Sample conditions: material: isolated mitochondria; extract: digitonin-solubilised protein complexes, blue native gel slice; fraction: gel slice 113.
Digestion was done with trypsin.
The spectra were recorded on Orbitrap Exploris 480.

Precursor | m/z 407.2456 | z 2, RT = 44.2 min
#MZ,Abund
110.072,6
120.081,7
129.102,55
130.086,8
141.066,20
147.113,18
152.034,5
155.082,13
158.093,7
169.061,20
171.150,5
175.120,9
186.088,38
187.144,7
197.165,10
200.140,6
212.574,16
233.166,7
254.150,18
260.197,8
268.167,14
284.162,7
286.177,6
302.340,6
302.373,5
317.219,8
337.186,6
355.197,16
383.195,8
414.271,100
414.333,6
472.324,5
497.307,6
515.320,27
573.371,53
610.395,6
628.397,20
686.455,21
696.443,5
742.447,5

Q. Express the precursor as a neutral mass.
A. Computed: 812.477 Da. Method: (m/z − 1.00728) × 2.

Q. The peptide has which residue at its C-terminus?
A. Residue: lysine (K).

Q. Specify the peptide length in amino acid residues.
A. Number of residues: 8.

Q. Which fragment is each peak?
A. 129.102 = y1-H2O, 130.086 = y1-NH3, 147.113 = y1, 155.082 = internal PG, 158.093 = a2, 169.061 = b2-NH3, 186.088 = b2, 260.197 = y2, 268.167 = internal PGL, 317.219 = y3, 383.195 = b4-NH3, 414.271 = y4, 497.307 = y5-H2O, 515.320 = y5, 610.395 = y6-H2O, 742.447 = y7

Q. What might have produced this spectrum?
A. ANLTPGLK (99%)

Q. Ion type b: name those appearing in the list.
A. b2.

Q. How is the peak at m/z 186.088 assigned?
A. The identity of the m/z 186.088 peak is b2: the first 2 residues (AN), charge 1+.